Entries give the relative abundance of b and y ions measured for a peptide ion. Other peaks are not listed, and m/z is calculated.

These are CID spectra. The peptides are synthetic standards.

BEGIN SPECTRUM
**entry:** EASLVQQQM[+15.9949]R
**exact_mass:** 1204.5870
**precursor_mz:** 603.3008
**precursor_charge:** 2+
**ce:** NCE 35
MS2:
[175.119, 38] y1;
[201.087, 31] b2;
[322.154, 12] y2;
[401.203, 38] b4;
[403.203, 20] y6^2;
[450.213, 62] y3;
[500.271, 22] b5;
[503.261, 98] y8^2;
[538.779, 54] y9^2;
[578.271, 69] y4;
[628.330, 8] b6;
[706.330, 31] y5;
[756.389, 6] b7;
[805.398, 100] y6;
[884.447, 9] b8;
[918.483, 17] y7;
[1005.515, 11] y8;
[1031.483, 47] b9;
[1076.552, 5] y9
END SPECTRUM

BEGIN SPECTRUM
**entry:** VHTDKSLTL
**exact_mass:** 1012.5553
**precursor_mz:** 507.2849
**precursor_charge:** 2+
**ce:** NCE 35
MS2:
[227.108, 1] b4^2;
[233.150, 11] y2;
[237.135, 64] b2;
[281.184, 1] y5^2;
[291.156, 1] b5^2;
[334.672, 1] b6^2;
[338.182, 6] b3;
[346.234, 1] y3;
[389.221, 1] y7^2;
[391.214, 2] b7^2;
[441.738, 26] b8^2;
[453.209, 3] b4;
[457.751, 59] y8^2;
[561.361, 3] y5;
[581.304, 2] b5;
[668.336, 1] b6;
[676.388, 11] y6;
[777.435, 100] y7;
[781.420, 12] b7;
[882.468, 3] b8;
[914.494, 1] y8
END SPECTRUM

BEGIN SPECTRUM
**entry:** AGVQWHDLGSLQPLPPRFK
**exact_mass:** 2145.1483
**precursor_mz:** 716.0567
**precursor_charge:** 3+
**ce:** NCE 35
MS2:
[228.134, 2] b3;
[274.171, 1] y4^2;
[294.181, 2] y2;
[322.698, 13] y5^2;
[340.169, 1] b6^2;
[356.193, 2] b4;
[379.240, 1] y6^2;
[427.766, 20] y7^2;
[450.282, 2] y3;
[454.225, 2] b8^2;
[482.735, 7] b9^2;
[491.795, 3] y8^2;
[526.251, 5] b10^2;
[542.272, 5] b5;
[547.335, 6] y4;
[548.337, 2] y9^2;
[582.793, 10] b11^2;
[644.388, 68] y5;
[646.823, 31] b12^2;
[676.906, 8] y12^2;
[679.331, 6] b6;
[695.349, 14] b13^2;
[734.420, 2] y13^2;
[751.891, 11] b14^2;
[757.472, 7] y6;
[794.358, 6] b7;
[802.949, 14] y14^2;
[854.525, 100] y7;
[895.989, 20] y15^2;
[907.442, 7] b8;
[926.995, 2] b17^2;
[960.018, 6] y16^2;
[964.464, 7] b9;
[982.583, 5] y8;
[1000.529, 5] b18^2;
[1009.552, 4] y17^2;
[1051.496, 9] b10;
[1095.667, 1] y9;
[1164.580, 7] b11;
[1182.699, 1] y10;
[1239.721, 1] y11;
[1292.638, 20] b12;
[1467.832, 1] y13;
[1502.775, 1] b14
END SPECTRUM

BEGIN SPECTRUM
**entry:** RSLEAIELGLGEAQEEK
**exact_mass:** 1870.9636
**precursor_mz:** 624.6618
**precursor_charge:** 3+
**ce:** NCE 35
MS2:
[179.116, 1] b3^2;
[203.103, 1] y3^2;
[244.140, 1] b2;
[267.132, 1] y4^2;
[276.155, 5] y2;
[279.156, 1] b5^2;
[335.698, 1] b6^2;
[357.224, 2] b3;
[367.172, 1] y6^2;
[395.682, 3] y7^2;
[400.219, 9] b7^2;
[405.198, 21] y3;
[452.225, 10] y8^2;
[456.761, 19] b8^2;
[480.735, 13] y9^2;
[485.272, 37] b9^2;
[486.267, 31] b4;
[533.257, 40] y4;
[537.277, 11] y10^2;
[541.814, 66] b10^2;
[557.304, 7] b5;
[570.325, 47] b11^2;
[601.799, 4] y11^2;
[604.294, 29] y5;
[634.846, 14] b12^2;
[658.341, 1] y12^2;
[670.364, 64] b13^2;
[670.388, 64] b6;
[693.859, 8] y13^2;
[733.336, 33] y6;
[734.394, 31] b14^2;
[758.380, 1] y14^2;
[790.358, 100] y7;
[798.915, 12] b15^2;
[799.431, 36] b7;
[814.923, 1] y15^2;
[858.439, 1] y16^2;
[863.436, 43] b16^2;
[903.442, 12] y8;
[912.515, 14] b8;
[960.463, 17] y9;
[969.536, 48] b9;
[1073.547, 1] y10;
[1082.620, 1] b10;
[1139.642, 1] b11;
[1202.590, 1] y11;
[1268.684, 1] b12
END SPECTRUM

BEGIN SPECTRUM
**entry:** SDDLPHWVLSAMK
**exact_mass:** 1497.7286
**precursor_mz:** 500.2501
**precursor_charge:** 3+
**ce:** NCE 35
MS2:
[147.113, 1] y1;
[175.099, 3] y3^2;
[203.066, 8] b2;
[275.157, 1] y5^2;
[278.153, 1] y2;
[318.093, 8] b3;
[333.148, 1] b6^2;
[349.190, 1] y3;
[417.731, 1] y7^2;
[426.188, 2] b7^2;
[431.177, 4] b4;
[436.222, 3] y4;
[475.722, 2] b8^2;
[486.260, 11] y8^2;
[528.230, 1] b5;
[532.264, 1] b9^2;
[534.787, 30] y9^2;
[549.307, 4] y5;
[575.780, 1] b10^2;
[591.329, 11] y10^2;
[611.299, 1] b11^2;
[648.842, 100] y11^2;
[665.289, 1] b6;
[676.819, 1] b12^2;
[706.356, 10] y12^2;
[834.454, 2] y7;
[851.368, 1] b7;
[950.437, 1] b8;
[971.513, 1] y8;
[1068.566, 1] y9;
[1150.553, 1] b10;
[1221.590, 1] b11
END SPECTRUM

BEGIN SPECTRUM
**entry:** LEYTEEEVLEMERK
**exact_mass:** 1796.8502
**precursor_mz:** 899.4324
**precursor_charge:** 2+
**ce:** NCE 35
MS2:
[303.214, 10] y2;
[406.197, 3] b3;
[432.257, 7] y3;
[452.750, 1] y7^2;
[507.245, 3] b4;
[517.271, 1] y8^2;
[563.297, 34] y4;
[581.792, 2] y9^2;
[636.288, 4] b5;
[646.314, 6] y10^2;
[692.340, 44] y5;
[696.837, 14] y11^2;
[765.330, 4] b6;
[778.369, 100] y12^2;
[805.424, 58] y6;
[826.380, 2] b13^2;
[842.890, 17] y13^2;
[894.373, 1] b7;
[904.492, 13] y7;
[993.441, 13] b8;
[1033.535, 31] y8;
[1106.525, 8] b9;
[1162.577, 39] y9;
[1235.568, 7] b10;
[1291.620, 20] y10;
[1366.608, 2] b11;
[1392.667, 15] y11;
[1495.651, 3] b12;
[1555.731, 10] y12;
[1651.752, 4] b13;
[1684.773, 1] y13
END SPECTRUM

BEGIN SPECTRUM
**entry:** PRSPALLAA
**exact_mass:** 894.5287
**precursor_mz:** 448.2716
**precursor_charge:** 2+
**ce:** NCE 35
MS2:
[161.092, 8] y2;
[219.627, 1] b4^2;
[254.161, 1] b2;
[255.145, 1] b5^2;
[274.176, 3] y3;
[311.687, 2] b6^2;
[341.193, 1] b3;
[368.229, 42] b7^2;
[387.260, 1] y4;
[399.745, 1] y8^2;
[403.748, 100] b8^2;
[438.246, 1] b4;
[458.297, 1] y5;
[509.283, 2] b5;
[555.350, 1] y6;
[622.367, 14] b6;
[642.382, 1] y7;
[735.451, 27] b7;
[798.483, 1] y8;
[806.488, 1] b8
END SPECTRUM

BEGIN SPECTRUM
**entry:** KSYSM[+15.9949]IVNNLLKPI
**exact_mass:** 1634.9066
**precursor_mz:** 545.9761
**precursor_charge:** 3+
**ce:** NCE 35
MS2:
[190.102, 1] b3^2;
[216.134, 1] b2;
[229.155, 100] y2;
[233.618, 1] b4^2;
[292.213, 2] y5^2;
[307.136, 1] b5^2;
[357.250, 24] y3;
[363.678, 4] b6^2;
[379.198, 2] b3;
[406.255, 6] y7^2;
[413.212, 20] b7^2;
[455.790, 7] y8^2;
[466.230, 6] b4;
[470.234, 86] b8^2;
[470.334, 86] y4;
[512.332, 4] y9^2;
[527.255, 36] b9^2;
[583.418, 75] y5;
[583.797, 75] b10^2;
[613.265, 6] b5;
[629.365, 1] y11^2;
[640.339, 42] b11^2;
[697.461, 30] y6;
[704.387, 84] b12^2;
[710.897, 2] y12^2;
[726.349, 17] b6;
[752.913, 6] b13^2;
[754.413, 14] y13^2;
[811.504, 18] y7;
[825.417, 10] b7;
[910.572, 1] y8;
[939.460, 2] b8;
[1023.656, 1] y9;
[1053.503, 4] b9;
[1166.587, 2] b10;
[1170.692, 1] y10;
[1279.672, 14] b11;
[1407.766, 1] b12
END SPECTRUM

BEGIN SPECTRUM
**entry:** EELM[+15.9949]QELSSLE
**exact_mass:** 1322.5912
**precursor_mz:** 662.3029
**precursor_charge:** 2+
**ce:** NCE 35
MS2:
[259.092, 2] b2;
[261.145, 16] y2;
[348.177, 14] y3;
[372.177, 3] b3;
[435.209, 52] y4;
[519.212, 12] b4;
[548.293, 39] y5;
[647.271, 20] b5;
[677.335, 12] y6;
[776.313, 41] b6;
[805.394, 15] y7;
[889.397, 100] b7;
[952.429, 6] y8;
[976.429, 38] b8;
[1063.461, 31] b9;
[1065.513, 2] y9;
[1176.545, 26] b10
END SPECTRUM